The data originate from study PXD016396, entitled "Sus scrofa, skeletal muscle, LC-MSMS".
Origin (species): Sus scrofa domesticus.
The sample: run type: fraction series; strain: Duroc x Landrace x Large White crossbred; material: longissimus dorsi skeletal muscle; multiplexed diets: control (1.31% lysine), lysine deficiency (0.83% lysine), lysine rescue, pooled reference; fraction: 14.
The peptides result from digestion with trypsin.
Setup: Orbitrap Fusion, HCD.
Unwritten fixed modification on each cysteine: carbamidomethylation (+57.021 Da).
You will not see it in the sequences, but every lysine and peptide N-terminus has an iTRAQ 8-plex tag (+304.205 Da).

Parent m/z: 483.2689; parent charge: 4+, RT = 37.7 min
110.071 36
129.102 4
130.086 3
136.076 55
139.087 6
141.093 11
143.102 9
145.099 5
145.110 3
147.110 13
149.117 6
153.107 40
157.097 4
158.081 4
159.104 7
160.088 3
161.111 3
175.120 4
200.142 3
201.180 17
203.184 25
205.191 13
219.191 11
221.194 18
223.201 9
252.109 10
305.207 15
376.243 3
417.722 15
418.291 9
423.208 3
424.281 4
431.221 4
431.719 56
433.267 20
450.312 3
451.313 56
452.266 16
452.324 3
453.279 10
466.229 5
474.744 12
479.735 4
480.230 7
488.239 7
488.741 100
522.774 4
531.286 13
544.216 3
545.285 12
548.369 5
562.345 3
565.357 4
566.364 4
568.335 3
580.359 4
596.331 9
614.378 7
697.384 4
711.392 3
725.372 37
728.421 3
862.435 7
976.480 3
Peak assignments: 451.313 y1 +K | 614.378 y2 +Y | 728.421 y3 +N | 433.267 b1 +Q | 596.331 b2 +Y | 725.372 b3 +E | 862.435 b4 +H | 431.719 b4++ | 976.480 b5 +N | 488.741 b5++ | 545.285 b6++ +I | 711.392 y3-NH3 | 423.208 b4-NH3++ | 479.735 b5-H2O++ | 480.230 b5-NH3++ | 568.335 a2 | 697.384 a3 | 252.109 int HN | 544.216 int YEHN | 110.071 imm(H) | 136.076 imm(Y)
First choice: QYEHNIINYK
Posterior probability: 0.99
Elemental formula: C74[13C]14H136N22[15N]2O24
Mass error: -5.4 ppm
Intensity explained: 55%
Protein match: Actinin alpha 2 (ACTN2, A0A8D1QD64)
Location: 680-689
Observed mass: 1929.046 Da
Order taken from the database: none